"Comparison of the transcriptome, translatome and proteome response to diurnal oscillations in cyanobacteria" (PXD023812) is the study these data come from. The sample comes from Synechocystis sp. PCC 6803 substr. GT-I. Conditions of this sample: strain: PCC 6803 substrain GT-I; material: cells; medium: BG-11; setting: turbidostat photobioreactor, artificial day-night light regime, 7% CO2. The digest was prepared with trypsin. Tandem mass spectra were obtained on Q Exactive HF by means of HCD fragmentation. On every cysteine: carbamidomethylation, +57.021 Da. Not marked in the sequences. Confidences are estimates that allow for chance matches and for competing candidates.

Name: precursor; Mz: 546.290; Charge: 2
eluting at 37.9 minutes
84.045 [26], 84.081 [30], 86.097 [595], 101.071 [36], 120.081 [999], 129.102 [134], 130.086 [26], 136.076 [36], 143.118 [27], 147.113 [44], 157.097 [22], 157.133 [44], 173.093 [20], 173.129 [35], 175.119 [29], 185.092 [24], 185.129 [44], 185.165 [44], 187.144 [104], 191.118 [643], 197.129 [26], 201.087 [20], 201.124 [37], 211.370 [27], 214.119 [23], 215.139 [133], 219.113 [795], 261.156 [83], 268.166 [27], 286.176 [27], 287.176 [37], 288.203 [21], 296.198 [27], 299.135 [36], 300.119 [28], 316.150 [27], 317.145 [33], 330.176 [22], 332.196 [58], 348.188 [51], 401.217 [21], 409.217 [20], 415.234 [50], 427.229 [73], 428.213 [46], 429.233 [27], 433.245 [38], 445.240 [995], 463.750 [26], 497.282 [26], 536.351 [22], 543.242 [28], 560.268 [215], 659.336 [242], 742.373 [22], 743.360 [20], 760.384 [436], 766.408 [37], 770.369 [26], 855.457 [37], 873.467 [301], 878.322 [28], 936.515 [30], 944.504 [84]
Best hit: FALTVDPSNK
Chance of being right: 0.99
Lower-ranked matches: none in contention
Mods: none; Elemental formula: C49H78N12O16; Monoisotopic mass: 1090.5659 Da; Backbone bonds with an ion: 9 of 9; Protein: Hydroxyacylglutathione hydrolase (gloB, P72933); Residues: 184-193; Taxon: Synechocystis sp.; Observed mass: 1090.565 Da; Order not fixed by the main ion series: none
Matched peaks: 84.081: imm(K-NH3); 86.097: imm(L/I); 120.081: imm(F); 129.102: y1-H2O; 130.086: y1-NH3; 147.113: y1; 157.097: internal PS-CO; 157.133: internal AL-CO; 173.129: internal TV-CO; 185.092: internal PS; 185.129: internal AL; 187.144: internal LT-CO; 191.118: a2; 197.129: internal LT-H2O; 201.124: internal TV; 215.139: internal LT; 219.113: b2; 261.156: y2; 268.166: internal ALT-H2O; 286.176: internal ALT; 299.135: internal PSN; 300.119: internal DPS; 316.150: internal TVD; 330.176: y6^2+; 332.196: b3; 348.188: y3; 415.234: b4-H2O; 427.229: y4-H2O; 428.213: y4-NH3; 429.233: internal LTVD; 433.245: b4; 445.240: y4; 463.750: y9-H2O^2+; 543.242: y5-NH3; 560.268: y5; 659.336: y6; 742.373: y7-H2O; 743.360: y7-NH3; 760.384: y7; 855.457: y8-H2O; 873.467: y8; 944.504: y9